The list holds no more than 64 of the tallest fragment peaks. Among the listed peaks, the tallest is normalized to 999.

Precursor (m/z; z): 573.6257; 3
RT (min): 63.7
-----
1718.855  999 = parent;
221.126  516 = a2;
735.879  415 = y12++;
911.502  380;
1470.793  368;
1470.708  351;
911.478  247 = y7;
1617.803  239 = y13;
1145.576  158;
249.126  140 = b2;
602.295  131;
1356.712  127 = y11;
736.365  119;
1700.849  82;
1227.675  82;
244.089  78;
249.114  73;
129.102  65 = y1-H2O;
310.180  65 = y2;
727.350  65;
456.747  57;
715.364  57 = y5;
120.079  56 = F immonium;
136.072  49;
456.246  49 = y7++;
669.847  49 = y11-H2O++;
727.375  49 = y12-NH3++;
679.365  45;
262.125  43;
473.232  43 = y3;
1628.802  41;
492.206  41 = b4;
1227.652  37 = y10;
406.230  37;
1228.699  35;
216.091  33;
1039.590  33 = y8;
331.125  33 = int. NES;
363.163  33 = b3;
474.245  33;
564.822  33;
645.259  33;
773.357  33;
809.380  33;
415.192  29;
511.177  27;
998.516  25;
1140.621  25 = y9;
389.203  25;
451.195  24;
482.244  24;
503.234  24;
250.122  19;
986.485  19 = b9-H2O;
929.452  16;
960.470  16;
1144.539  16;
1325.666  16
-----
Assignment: TFNESTKPVLEYYK
Assignment confidence: 99%
Runners-up: none
Modified residues: none
Chemical formula: C80H119N17O25
Theoretical neutral mass: 1717.8563 Da
Share of listed intensity explained: 56%
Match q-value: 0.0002
Protein's organism: Fasciola hepatica
Precursor neutral mass: 1717.855 Da
Residues the ladder does not order: P8-V9, L10-E11, Y13-K14

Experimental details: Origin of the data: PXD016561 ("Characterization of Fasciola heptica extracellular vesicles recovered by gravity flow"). Organism: Fasciola hepatica. Recorded for this sample: material: extracellular vesicles from excretory-secretory products; time: adult stage, 5 h culture; extract: gravity flow dialysis isolation. Enzyme used for proteolysis: trypsin.